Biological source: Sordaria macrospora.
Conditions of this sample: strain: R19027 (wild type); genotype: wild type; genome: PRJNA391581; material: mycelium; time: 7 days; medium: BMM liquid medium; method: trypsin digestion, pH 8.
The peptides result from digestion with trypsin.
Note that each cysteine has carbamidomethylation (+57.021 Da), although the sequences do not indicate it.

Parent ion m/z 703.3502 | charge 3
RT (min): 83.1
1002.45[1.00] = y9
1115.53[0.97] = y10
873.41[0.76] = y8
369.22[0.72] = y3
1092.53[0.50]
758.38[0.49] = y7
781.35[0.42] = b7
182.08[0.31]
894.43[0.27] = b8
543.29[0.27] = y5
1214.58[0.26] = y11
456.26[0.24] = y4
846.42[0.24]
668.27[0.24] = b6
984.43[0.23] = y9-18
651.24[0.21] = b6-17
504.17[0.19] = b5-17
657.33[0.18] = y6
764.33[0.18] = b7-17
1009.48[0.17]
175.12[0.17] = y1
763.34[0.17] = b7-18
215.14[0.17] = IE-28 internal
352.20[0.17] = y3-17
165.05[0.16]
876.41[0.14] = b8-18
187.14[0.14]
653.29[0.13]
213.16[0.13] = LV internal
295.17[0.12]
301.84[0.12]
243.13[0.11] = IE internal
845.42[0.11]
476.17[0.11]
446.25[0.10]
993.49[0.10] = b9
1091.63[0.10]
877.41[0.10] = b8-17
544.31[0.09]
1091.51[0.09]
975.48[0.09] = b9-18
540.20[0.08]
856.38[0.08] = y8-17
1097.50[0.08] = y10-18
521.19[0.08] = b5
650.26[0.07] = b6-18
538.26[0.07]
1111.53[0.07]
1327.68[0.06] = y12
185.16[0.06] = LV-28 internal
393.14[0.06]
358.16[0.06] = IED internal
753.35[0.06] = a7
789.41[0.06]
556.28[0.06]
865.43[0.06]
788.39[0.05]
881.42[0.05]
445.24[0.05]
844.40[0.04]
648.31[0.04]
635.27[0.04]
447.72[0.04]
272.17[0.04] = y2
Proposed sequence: QDGGYFILVIEDTNSSPPR
Conf.: near certain
Modified residues: none; Molecular formula: C93H142N24O32; Monoisotopic mass: 2107.0222 Da; Share of listed intensity explained: 72%; Bonds covered: 14 of 18; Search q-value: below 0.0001; Protein: Glucosamine 6-phosphate N-acetyltransferase (SMACR_06815, A0A8S8ZI87); Location: 67-85; Species: Sordaria macrospora; Observed mass: 2107.029 Da; Order taken from the database: Q1-Y5